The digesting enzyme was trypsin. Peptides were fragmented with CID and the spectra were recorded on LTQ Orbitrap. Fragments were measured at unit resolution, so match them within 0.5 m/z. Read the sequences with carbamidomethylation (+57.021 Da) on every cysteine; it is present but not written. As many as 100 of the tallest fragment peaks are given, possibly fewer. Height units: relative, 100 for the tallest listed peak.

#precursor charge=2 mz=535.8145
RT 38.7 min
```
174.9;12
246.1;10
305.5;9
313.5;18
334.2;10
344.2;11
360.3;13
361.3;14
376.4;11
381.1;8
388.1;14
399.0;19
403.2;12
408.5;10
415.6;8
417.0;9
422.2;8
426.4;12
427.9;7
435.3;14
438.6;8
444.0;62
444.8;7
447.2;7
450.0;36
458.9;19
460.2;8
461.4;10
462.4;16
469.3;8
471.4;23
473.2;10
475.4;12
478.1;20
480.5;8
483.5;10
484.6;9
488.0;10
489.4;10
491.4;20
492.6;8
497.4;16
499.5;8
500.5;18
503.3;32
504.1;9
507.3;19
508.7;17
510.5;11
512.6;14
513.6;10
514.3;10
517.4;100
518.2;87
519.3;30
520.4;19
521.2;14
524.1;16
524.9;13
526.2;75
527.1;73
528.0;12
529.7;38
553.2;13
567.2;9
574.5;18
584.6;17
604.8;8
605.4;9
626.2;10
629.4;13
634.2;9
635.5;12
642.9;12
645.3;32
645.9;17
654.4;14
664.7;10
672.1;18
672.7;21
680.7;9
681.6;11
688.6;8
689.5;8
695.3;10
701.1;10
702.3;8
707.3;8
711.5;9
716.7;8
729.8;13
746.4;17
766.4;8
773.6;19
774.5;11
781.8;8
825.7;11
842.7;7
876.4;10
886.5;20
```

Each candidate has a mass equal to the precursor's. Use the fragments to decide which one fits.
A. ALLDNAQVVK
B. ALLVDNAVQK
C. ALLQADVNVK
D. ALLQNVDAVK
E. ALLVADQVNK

Answer: C, ALLQADVNVK.

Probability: 0.99
Assignments:
- 246.1: y2 +VK
- 360.3: y3 +N
- 645.3: y6 +ADV
- 886.5: y8 +LQ
- 444.0: y8²⁺
- 426.4: b4
- 497.4: b5 +A
- 711.5: b7 +DV
- 469.3: a5